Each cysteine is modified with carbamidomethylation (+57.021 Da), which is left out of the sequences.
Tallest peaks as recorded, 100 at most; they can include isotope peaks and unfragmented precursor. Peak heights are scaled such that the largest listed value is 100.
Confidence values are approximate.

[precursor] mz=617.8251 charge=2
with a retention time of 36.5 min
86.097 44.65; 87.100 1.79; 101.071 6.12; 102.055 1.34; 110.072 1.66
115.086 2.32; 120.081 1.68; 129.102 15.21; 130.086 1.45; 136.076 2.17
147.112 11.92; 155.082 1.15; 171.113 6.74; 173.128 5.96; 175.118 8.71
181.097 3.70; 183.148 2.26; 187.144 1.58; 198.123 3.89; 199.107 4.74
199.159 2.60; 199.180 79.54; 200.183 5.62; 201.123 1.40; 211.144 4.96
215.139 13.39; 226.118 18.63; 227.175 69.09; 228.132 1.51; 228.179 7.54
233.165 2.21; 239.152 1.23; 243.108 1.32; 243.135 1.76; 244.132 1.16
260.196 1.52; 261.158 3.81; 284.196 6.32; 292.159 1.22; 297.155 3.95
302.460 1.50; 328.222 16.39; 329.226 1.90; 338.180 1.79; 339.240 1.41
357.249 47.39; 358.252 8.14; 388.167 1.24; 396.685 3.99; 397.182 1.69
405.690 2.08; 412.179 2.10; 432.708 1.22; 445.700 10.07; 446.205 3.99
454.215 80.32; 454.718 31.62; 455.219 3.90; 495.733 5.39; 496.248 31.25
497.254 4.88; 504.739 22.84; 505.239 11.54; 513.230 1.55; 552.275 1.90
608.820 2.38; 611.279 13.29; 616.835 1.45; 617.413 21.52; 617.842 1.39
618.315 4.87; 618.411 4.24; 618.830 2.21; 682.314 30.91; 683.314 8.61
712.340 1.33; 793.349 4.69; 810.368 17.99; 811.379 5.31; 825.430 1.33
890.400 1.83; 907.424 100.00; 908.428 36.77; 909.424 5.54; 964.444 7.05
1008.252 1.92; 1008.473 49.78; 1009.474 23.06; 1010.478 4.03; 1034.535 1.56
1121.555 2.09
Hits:
#1 IITPQADGTYR	very high
Calculated monoisotopic mass: 1233.6354 Da; Precursor mass error: +0.2 ppm; Intensity explained: 81%; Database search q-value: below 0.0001
Marked peaks: imm(L/I) = 86.10 | imm(L/I) iso1 = 87.10 | imm(Q) = 101.07 | imm(Y) = 136.08 | internal TP-CO = 171.11 | y1 = 175.12 | internal TP-H2O = 181.10 | internal IT-CO = 187.14 | internal PQ-CO = 198.12 | internal TP = 199.11 | a2 = 199.18 | a2 iso1 = 200.18 | internal IT = 215.14 | internal PQ = 226.12 | b2 = 227.18 | b2 iso1 = 228.18 | internal PQA = 297.16 | b3 = 328.22 | b3 iso1 = 329.23 | y2 = 338.18 | y7-H2O^2 = 396.69 | y7^2 = 405.69 | internal PQAD = 412.18 | y8-NH3^2 = 445.70 | y8-NH3^2 iso1 = 446.21 | y8^2 = 454.22 | y8^2 iso1 = 454.72 | y8^2 iso2 = 455.22 | y9-H2O^2 = 495.73 | y4 = 496.25 | y4 iso1 = 497.25 | y9^2 = 504.74 | y9^2 iso1 = 505.24 | y10-H2O^2 = 552.28 | p-H2O^2 = 608.82 | y5 = 611.28 | y6 = 682.31 | y6 iso1 = 683.31 | y7-NH3 = 793.35 | y7 = 810.37 | y8-NH3 = 890.40 | y8 = 907.42 | y8 iso1 = 908.43 | y8 iso2 = 909.42 | y9 = 1008.47 | y9 iso1 = 1009.47 | y9 iso2 = 1010.48 | y10 = 1121.56

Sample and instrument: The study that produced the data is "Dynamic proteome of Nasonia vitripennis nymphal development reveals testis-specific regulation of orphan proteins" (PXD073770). This one is from Nasonia vitripennis. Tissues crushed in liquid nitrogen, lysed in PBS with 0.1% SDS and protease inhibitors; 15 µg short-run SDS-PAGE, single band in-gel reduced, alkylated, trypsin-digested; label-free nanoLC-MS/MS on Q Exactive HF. Enzyme: trypsin. Tandem mass spectra were obtained on Q Exactive HF.